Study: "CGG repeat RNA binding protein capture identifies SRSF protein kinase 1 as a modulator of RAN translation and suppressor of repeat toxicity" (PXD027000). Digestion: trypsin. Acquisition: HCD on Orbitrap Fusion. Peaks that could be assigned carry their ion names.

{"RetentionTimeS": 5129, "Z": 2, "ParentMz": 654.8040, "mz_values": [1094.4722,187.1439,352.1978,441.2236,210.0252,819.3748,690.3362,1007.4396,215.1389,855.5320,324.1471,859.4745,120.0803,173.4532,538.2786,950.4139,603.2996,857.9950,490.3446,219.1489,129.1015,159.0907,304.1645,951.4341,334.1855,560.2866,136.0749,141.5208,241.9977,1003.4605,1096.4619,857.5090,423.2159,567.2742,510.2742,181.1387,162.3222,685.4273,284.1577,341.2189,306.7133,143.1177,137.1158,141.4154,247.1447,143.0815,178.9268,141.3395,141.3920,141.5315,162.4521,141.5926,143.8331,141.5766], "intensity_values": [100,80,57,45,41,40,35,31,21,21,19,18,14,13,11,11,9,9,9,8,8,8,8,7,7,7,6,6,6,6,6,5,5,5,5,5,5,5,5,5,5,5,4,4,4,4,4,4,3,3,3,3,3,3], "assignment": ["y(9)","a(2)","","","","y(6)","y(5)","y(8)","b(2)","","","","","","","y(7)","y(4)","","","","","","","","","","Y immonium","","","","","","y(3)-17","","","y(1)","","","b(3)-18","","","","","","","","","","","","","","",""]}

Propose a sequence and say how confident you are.
TLSGMESYC(+57.02)VR(+6.02), confident

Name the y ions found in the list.
y1, y4, y5, y6, y7, y8 and y9.

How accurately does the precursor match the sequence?
The calculated m/z equals 654.8045; accordingly, the error equals -0.8 ppm.